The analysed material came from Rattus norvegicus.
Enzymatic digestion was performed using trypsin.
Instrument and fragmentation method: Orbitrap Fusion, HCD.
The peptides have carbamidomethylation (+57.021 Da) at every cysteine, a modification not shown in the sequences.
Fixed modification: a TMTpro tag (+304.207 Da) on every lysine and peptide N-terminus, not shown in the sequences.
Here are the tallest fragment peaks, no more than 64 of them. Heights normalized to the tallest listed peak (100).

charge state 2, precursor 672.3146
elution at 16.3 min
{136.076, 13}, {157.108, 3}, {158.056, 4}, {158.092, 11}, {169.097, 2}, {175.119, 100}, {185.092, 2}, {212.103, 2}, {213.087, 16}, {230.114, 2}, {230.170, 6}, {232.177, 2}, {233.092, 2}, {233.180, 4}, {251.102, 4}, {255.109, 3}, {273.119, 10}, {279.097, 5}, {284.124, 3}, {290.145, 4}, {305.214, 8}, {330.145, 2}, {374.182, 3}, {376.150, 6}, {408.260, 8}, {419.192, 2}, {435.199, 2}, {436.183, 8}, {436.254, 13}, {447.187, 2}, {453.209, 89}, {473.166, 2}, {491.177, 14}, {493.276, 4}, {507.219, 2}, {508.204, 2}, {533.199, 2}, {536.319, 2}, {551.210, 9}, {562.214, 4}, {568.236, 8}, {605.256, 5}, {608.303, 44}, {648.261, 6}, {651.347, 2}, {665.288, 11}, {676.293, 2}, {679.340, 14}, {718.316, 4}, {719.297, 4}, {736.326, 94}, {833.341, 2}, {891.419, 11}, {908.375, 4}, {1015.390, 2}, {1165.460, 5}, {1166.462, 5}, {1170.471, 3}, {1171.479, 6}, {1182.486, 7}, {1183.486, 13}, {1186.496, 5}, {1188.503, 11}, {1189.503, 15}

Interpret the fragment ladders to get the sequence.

Precursor record: m/z 672.3146 | charge 2+ | neutral mass 1342.615 Da.

Series: y; read from: C-terminus; start: water plus a proton (19.018):
y1 175.119: +156.101 = R
y2 290.145: +115.026 = D
y3 453.209: +163.064 = Y
y4 568.236: +115.027 = D
y5 665.288: +97.052 = P
y6 736.326: +71.038 = A
y8 908.375: +172.049 = possibly D + G
Subtracting the last y ion from MH+: 435.25 = M with the terminal +304.21

We read the b series from the N-terminus, starting from a proton (1.007):
b1 436.254: +435.247 = M with the terminal +304.21
b2 493.276: +57.022 = G
b3 608.303: +115.027 = D
b4 679.340: +71.037 = A
b6 891.419: +212.079 = possibly D + P
Difference between MH+ less water and the last b ion: 434.19 = an open gap

Matched peptide: MGDAPDYDR. Calculated mass: 1342.615 Da.

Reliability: confident, 99%
Annotated peaks:
immonium Y 136.076
y(1)-H2O 157.108
y(1)-NH3 158.092
internal AP 169.097
y(1) 175.119
internal PD-CO 185.092
internal PD 213.087
internal DY-CO 251.102
y(2)-NH3 273.119
internal DY 279.097
internal DAP 284.124
y(2) 290.145
tag ion 305.214
internal PDY 376.150
a(1) 408.260
y(3)-H2O 435.199
y(3)-NH3 436.183
b(1) 436.254
internal APDY 447.187
y(3) 453.209
internal PDYD 491.177
b(2) 493.276
y(4)-NH3 551.210
y(4) 568.236
b(3) 608.303
y(5)-NH3 648.261
a(4) 651.347
y(5) 665.288
b(4) 679.340
y(6)-H2O 718.316
y(6)-NH3 719.297
y(6) 736.326
y(7)-H2O 833.341
b(6) 891.419
y(8) 908.375